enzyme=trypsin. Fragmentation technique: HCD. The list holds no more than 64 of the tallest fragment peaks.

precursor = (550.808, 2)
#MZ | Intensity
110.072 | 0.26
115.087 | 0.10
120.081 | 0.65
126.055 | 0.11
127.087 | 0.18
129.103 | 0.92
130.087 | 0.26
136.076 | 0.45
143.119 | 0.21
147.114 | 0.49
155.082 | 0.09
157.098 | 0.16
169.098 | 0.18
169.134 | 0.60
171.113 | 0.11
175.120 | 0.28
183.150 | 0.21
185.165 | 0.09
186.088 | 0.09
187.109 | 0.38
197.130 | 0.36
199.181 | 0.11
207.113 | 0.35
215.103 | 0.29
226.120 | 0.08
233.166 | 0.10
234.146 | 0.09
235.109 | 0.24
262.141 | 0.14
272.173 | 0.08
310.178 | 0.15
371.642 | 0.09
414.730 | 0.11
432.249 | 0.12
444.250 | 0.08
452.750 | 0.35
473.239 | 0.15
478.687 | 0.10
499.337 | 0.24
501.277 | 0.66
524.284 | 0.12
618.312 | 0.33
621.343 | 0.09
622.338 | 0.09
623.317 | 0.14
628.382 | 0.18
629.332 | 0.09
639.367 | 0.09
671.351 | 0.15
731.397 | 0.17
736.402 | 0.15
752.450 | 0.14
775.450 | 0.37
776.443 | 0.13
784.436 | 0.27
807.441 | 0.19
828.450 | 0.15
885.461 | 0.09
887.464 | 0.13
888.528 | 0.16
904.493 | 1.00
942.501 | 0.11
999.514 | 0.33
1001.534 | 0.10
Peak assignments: 120.081 -> F immonium, 129.103 -> y1-H2O, 130.087 -> y1-NH3, 147.114 -> y1, 169.134 -> a2, 197.130 -> b2, 234.146 -> y2, 452.750 -> y8^2, 501.277 -> y9^2, 524.284 -> PALNQ internal, 621.343 -> PPALNQ internal, 623.317 -> y5, 671.351 -> PALNQF internal, 736.402 -> y6, 807.441 -> y7, 887.464 -> y8-NH3, 904.493 -> y8
Ranked matches: {"VPPALNQFSK": "99%"}
PTMs: none; Chemical formula: C51H81N13O14; Calculated monoisotopic mass: 1099.6026 Da; Backbone bonds with an ion: 7 of 9; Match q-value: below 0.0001